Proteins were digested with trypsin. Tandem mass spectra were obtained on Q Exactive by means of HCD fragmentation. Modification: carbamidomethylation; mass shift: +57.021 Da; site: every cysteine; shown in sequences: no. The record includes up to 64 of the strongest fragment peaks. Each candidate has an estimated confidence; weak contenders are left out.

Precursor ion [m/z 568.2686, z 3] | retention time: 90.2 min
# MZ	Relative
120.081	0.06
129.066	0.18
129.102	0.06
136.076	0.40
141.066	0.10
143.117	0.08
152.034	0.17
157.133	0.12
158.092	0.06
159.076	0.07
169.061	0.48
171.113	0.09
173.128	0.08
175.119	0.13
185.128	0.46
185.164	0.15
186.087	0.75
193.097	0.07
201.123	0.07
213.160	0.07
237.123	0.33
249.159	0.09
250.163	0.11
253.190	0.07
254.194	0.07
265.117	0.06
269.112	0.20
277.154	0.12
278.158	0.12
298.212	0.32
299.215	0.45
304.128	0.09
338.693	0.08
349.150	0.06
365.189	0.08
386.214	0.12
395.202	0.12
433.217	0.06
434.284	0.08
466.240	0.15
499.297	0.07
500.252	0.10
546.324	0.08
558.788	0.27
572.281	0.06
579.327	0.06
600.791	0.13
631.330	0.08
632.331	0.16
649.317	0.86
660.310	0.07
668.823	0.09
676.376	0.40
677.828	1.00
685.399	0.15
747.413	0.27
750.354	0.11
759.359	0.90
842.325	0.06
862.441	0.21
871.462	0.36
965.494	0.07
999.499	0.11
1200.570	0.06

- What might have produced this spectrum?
  GQYGPGGSHDAPLAGYR [very high, 99%]

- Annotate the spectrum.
  129.07 int. AG, 136.08 imm. Y, 157.13 int. LA-CO, 158.09 a2, 169.06 b2-NH3, 175.12 y1, 185.13 int. LA, 186.09 b2, 338.69 y6++, 349.15 b3, 395.20 y3, 466.24 y4, 500.25 y9++, 572.28 y11++, 579.33 y5, 600.79 y12++, 649.32 y13++, 668.82 y14-H2O++, 676.38 y6, 677.83 y14++, 747.41 y7, 750.35 y15-H2O++, 759.36 y15++, 862.44 y8, 999.50 y9, 1200.57 y12

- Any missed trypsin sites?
  None.